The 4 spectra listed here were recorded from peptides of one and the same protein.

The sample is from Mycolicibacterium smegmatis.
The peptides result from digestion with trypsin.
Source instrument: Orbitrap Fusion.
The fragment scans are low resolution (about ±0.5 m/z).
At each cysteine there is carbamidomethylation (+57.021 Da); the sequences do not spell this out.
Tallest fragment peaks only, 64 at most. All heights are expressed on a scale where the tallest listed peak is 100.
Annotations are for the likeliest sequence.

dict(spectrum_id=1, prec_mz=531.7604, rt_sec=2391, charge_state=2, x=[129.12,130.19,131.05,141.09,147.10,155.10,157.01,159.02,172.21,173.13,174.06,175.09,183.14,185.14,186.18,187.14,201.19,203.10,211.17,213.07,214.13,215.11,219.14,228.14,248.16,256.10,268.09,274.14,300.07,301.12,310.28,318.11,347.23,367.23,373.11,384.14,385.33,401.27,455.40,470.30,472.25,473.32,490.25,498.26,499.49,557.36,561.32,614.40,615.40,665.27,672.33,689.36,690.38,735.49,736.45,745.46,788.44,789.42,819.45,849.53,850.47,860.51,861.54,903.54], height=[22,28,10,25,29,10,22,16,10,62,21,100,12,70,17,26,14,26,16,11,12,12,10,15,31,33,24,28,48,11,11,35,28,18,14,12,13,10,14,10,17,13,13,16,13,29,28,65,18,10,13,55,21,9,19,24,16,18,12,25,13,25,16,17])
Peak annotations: 147.10 (y1) | 248.16 (y2) | 347.23 (y3) | 557.36 (y5) | 614.40 (y6) | 745.46 (y7) | 860.51 (y8) | 203.10 (b2) | 318.11 (b3) | 129.12 (y1-H2O) | 185.14 (b2-H2O) | 300.07 (b3-H2O) | 175.09 (a2) | 615.40 (y6+i) | 861.54 (y8+i)
Possible peptides:
  DSDMGPLVTK	99%

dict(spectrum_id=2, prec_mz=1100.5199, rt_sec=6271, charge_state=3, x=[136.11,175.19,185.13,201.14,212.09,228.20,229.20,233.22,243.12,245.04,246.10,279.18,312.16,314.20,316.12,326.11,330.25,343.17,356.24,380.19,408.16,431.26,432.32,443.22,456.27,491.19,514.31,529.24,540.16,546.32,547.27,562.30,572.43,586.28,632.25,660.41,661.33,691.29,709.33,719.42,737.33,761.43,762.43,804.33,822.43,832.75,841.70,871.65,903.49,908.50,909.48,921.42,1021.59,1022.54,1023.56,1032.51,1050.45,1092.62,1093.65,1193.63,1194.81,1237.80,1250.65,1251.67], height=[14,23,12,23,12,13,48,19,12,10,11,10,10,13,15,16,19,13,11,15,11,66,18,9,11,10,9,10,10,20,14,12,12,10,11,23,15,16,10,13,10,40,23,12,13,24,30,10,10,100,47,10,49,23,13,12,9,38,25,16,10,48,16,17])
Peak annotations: 175.19 (y1) | 246.10 (y2) | 431.26 (y5) | 546.32 (y6) | 660.41 (y7) | 761.43 (y8) | 908.50 (y9) | 1021.59 (y10) | 1092.62 (y11) | 1193.63 (y12) | 1250.65 (y13) | 841.70 (y17²⁺) | 229.20 (b2) | 330.25 (b3) | 737.33 (b6) | 921.42 (b8) | 1050.45 (b9) | 228.20 (y2-H2O) | 356.24 (y4-H2O) | 1237.80 (y24-H2O²⁺) | 719.42 (b6-H2O) | 903.49 (b8-H2O) | 1032.51 (b9-H2O) | 201.14 (a2) | 709.33 (a6) | 136.11 (imm. Y) | 432.32 (y5+i) | 762.43 (y8+i) | 909.48 (y9+i) | 1093.65 (y11+i) | 1194.81 (y12+i)
Possible peptides:
  VETYDEALELINNNPYGNGTAIFTNDGGAAR	99%

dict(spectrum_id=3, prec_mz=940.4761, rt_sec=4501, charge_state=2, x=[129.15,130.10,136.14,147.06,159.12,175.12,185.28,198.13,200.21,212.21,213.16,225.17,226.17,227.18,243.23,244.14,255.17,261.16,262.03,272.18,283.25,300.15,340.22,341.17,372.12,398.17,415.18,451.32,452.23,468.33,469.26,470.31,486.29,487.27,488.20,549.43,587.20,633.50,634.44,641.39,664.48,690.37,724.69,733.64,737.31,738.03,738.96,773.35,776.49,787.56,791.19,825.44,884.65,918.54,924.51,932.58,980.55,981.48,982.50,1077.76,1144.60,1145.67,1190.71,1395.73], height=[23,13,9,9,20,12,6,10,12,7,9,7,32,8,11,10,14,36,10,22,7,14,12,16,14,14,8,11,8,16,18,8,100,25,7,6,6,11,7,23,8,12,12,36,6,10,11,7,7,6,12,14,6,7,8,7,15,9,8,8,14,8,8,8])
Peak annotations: 147.06 (y1) | 261.16 (y2) | 486.29 (y4) | 690.37 (y6) | 1144.60 (y11) | 641.39 (y12²⁺) | 733.64 (y14²⁺) | 791.19 (y15²⁺) | 300.15 (b2) | 415.18 (b3) | 1190.71 (b11) | 129.15 (y1-H2O) | 243.23 (y2-H2O) | 372.12 (y3-NH3) | 468.33 (y4-H2O) | 469.26 (y4-NH3) | 398.17 (b3-NH3) | 272.18 (a2) | 487.27 (y4+i) | 1145.67 (y11+i)
Possible peptides:
  WLDPSHGGINLGFPQNK	99%

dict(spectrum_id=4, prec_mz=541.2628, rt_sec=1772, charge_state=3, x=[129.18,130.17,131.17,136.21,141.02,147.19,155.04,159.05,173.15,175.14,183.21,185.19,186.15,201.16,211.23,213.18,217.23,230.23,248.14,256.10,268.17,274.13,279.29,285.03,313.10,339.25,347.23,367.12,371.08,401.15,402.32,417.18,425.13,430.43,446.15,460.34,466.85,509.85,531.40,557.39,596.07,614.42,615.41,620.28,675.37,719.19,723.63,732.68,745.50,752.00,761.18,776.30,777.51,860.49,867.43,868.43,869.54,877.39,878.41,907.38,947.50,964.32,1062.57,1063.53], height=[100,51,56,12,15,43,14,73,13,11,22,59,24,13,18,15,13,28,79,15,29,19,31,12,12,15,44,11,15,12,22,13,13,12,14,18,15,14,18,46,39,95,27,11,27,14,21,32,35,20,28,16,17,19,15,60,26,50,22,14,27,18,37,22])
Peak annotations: 147.19 (y1) | 248.14 (y2) | 347.23 (y3) | 460.34 (y4) | 557.39 (y5) | 279.29 (y5²⁺) | 614.42 (y6) | 745.50 (y7) | 860.49 (y8) | 947.50 (y9) | 1062.57 (y10) | 596.07 (y11²⁺) | 732.68 (y14²⁺) | 761.18 (y15²⁺) | 159.05 (b2) | 274.13 (b3) | 675.37 (b7) | 877.39 (b9) | 129.18 (y1-H2O) | 230.23 (y2-H2O) | 752.00 (y15-H2O²⁺) | 256.10 (b3-H2O) | 313.10 (b4-H2O) | 131.17 (a2) | 615.41 (y6+i) | 878.41 (b9+i) | 1063.53 (y10+i)
Possible peptides:
  TGDGTKDSDMGPLVTK	99%

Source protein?
methylmalonate-semialdehyde dehydrogenase (CoA acylating) (MSMEI_2387, I7FBH2).

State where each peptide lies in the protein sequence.
TGDGTKDSDMGPLVTK (311-326), DSDMGPLVTK (317-326), VETYDEALELINNNPYGNGTAIFTNDGGAAR (393-423), WLDPSHGGINLGFPQNK (481-497).

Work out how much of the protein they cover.
In residues: 64 of 497, or 13%.